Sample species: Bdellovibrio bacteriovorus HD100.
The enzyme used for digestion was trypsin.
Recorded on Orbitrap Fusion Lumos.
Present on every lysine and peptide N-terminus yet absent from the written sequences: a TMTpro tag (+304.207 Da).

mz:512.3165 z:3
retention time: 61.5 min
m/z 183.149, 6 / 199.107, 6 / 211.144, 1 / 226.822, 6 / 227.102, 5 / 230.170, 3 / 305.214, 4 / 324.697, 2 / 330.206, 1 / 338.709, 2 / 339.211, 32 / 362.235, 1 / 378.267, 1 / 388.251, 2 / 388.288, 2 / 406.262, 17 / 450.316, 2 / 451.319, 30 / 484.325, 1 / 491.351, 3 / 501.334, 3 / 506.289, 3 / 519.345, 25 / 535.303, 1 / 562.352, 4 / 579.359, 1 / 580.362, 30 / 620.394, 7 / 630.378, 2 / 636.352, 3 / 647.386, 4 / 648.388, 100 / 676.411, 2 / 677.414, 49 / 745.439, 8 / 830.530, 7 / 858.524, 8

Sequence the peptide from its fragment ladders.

Precursor: m/z 512.3165; charge: 3+; neutral mass: 1533.928 Da.

y series, reading in from the C-terminus, initial value water plus a proton (19.018):
y1 451.319: +432.301 = K(+304.21)
y2 580.362: +129.043 = E
y3 677.414: +97.052 = P
Spacing between the final y ion and MH+: 857.52 = a stretch of undetermined residues

Beginning at a proton (1.007), read the b ions from the N-terminus:
b1 406.262: +405.255 = T with the terminal +304.21
b2 519.345: +113.083 = L/I
b3 648.388: +129.043 = E
b4 745.439: +97.051 = P
b5 858.524: +113.085 = L/I
Difference between MH+ less water and the last b ion: 658.40 = a stretch of undetermined residues

Assigned peptide TIEPLPEK, theoretical mass 1533.926 Da. Telling L from I takes more than these masses.

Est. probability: 0.99
Fragment matches: int. PL-CO = 183.15, int. EP-CO = 199.11, int. PL = 211.14, int. EP = 227.10, intact tag = 305.21, y3-H2O++ = 330.21, y3++ = 339.21, a1 = 378.27, b1 = 406.26, y1 = 451.32, a2 = 491.35, b2-H2O = 501.33, b2 = 519.35, y2-H2O = 562.35, y2 = 580.36, a3 = 620.39, b3-H2O = 630.38, b3 = 648.39, y3 = 677.41, b4 = 745.44, a5 = 830.53, b5 = 858.52